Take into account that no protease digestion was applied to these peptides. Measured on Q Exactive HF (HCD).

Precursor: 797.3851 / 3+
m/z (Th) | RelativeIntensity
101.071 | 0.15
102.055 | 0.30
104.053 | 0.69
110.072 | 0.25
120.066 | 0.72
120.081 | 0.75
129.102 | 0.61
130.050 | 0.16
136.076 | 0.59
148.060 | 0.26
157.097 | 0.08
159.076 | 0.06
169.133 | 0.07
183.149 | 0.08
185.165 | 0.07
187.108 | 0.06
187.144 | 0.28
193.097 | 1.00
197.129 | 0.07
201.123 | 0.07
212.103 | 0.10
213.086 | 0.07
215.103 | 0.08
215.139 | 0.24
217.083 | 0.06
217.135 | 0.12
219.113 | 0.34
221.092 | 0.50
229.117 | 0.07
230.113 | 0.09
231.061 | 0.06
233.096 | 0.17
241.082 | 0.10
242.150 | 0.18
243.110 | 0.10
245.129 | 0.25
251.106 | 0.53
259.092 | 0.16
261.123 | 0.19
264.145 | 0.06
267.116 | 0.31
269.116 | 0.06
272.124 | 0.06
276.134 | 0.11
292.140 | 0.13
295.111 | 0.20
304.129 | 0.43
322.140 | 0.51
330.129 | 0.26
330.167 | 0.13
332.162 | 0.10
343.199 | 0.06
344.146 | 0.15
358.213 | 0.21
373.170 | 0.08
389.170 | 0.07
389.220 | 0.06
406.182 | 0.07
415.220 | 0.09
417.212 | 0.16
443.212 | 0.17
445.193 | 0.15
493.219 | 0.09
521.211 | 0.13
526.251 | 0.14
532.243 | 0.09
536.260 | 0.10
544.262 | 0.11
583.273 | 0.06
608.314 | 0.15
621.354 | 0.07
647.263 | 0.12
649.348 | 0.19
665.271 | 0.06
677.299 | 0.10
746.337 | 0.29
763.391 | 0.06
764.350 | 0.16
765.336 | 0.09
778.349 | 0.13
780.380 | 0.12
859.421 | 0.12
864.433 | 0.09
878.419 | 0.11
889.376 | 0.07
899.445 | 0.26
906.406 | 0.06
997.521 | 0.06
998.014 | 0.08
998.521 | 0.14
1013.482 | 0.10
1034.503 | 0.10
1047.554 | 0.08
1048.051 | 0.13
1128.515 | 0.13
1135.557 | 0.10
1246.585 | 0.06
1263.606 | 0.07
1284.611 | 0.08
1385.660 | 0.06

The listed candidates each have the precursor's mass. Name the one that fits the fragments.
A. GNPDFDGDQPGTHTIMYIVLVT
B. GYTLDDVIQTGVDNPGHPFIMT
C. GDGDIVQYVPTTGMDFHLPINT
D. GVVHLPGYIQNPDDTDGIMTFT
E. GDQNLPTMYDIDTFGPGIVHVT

B
Matched b and y ions stand at 1 for A, 12 for B, 3 for C, 2 for D and 1 for E.

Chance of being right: 99%
Ion assignments: a2 at 193.097 | immonium F at 120.081 | y1 at 120.066 | immonium M at 104.053 | GV-CO internal at 129.102 | immonium Y at 136.076 | y2 at 251.106 | b3 at 322.140 | b2 at 221.092 | b3-H2O at 304.129 | y1-H2O at 102.055 | b7-H2O at 746.337 | TL-CO internal at 187.144 | DDV internal at 330.129 | y8 at 899.445 | PF internal at 245.129 | immonium H at 110.072 | TL internal at 215.139 | PFI internal at 358.213 | PGHPFI internal at 649.348 | IQ internal at 242.150 | LDDV internal at 443.212 | y2-H2O at 233.096 | b7 at 764.350 | b4-H2O at 417.212 | LDD internal at 344.146 | immonium Q at 101.071 | y5 at 608.314 | TLDD internal at 445.193 | PGH internal at 292.140 | TLD internal at 330.167 | y10 at 1128.515 | b8-H2O at 859.421 | PF-CO internal at 217.135 | b6-H2O at 647.263 | PGHPF internal at 536.260 | NP internal at 212.103 | y9 at 1013.482 | QT internal at 230.113 | b5-H2O at 532.243 | GV internal at 157.097 | DV internal at 215.103 | TGVD internal at 373.170 | y12 at 1284.611 | NPGH internal at 406.182 | LD internal at 229.117 | TL-H2O internal at 197.129 | LD-CO internal at 201.123 | DD internal at 231.061 | TG internal at 159.076 | GVD internal at 272.124 | IQT internal at 343.199 | b6 at 665.271 | y13 at 1385.660 | DV-CO internal at 187.108